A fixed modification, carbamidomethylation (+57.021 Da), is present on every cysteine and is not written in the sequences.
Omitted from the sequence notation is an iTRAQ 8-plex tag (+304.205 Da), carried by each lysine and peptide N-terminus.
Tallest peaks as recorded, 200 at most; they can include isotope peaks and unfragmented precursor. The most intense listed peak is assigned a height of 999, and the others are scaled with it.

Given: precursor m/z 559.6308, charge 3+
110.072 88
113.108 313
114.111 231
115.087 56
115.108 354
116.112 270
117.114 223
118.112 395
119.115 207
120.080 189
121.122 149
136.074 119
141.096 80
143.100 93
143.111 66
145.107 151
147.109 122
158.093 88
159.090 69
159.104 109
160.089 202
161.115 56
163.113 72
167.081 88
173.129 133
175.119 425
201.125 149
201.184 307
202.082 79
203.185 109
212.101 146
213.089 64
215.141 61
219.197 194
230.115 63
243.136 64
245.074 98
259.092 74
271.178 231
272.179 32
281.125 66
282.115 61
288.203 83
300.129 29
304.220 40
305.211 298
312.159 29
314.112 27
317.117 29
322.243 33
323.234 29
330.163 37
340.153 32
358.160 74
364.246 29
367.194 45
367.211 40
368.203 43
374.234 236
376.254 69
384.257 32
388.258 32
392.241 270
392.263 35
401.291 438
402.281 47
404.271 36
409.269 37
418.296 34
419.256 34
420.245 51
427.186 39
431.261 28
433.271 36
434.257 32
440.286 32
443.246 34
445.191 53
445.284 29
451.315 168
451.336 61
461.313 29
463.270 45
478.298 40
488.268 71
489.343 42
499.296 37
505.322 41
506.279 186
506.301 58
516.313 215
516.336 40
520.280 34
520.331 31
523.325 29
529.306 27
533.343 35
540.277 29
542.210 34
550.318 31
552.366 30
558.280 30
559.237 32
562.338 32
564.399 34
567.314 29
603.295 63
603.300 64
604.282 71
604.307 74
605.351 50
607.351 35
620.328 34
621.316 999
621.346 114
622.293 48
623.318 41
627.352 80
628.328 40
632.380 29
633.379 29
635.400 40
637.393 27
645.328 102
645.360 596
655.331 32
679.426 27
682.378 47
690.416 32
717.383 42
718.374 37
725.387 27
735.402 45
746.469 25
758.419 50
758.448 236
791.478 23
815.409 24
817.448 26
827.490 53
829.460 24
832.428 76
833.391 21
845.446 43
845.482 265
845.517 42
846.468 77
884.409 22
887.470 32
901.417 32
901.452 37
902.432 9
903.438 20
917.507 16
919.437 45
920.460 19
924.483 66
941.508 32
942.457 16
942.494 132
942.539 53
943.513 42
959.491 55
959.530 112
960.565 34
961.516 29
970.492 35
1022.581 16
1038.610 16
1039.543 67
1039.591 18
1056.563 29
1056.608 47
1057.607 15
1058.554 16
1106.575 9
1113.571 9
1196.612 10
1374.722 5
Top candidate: SNDPNSLEDILR
Assignment confidence: 99%
Other candidates: none found
Modified residues: only the fixed ones
Elemental formula: C63[13C]7H117N20[15N]O26
Theoretical neutral mass: 1675.8684 Da
Precursor mass error: +1.3 ppm
Explained intensity: 55%
Backbone bonds with an ion: 11 of 11
Precursor neutral mass: 1675.871 Da
Order not shown by the fragments: none
Labelled peaks: 621.32 b3, 645.36 y5, 401.29 y3, 175.12 y1, 118.11 reporter ion, 115.11 reporter ion, 113.11 reporter ion, 305.21 tag ion, 392.24 b1, 116.11 reporter ion, 845.48 y7, 758.45 y6, 114.11 reporter ion, 271.18 y2-NH3, 117.11 reporter ion, 516.31 y4, 119.12 reporter ion, 506.28 b2, 121.12 reporter ion, 201.13 int. SL, 173.13 int. SL-CO, 942.49 y8-NH3, 959.53 y8, 158.09 y1-NH3, 288.20 y2, 627.35 y5-H2O, 202.08 int. NS, 832.43 b5, 358.16 int. LED, 488.27 b2-H2O, 604.28 b3-NH3, 1039.54 y9-NH3, 603.30 b3-H2O, 213.09 int. DP, 243.14 int. LE, 215.14 int. LE-CO, 445.19 int. SLED, 919.44 b6, 628.33 y5-NH3, 478.30 a2, 718.37 b4, 499.30 y4-NH3, 520.28 y9-NH3^2, 941.51 y8-H2O, 272.18 y2-NH3 isotope, 340.15 int. LED-H2O, 384.26 y3-NH3, 901.42 b6-H2O, 1056.56 y9, 364.25 a1, 902.43 b6-NH3

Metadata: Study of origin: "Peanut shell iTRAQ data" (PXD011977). Source species: Arachis hypogaea. The sample: run type: fraction series; material: shell; extract: high-pH reversed-phase peptide fraction; itraq channels: mixed treatment conditions. Peptides were generated by digestion with trypsin. Spectrometer: TripleTOF 5600.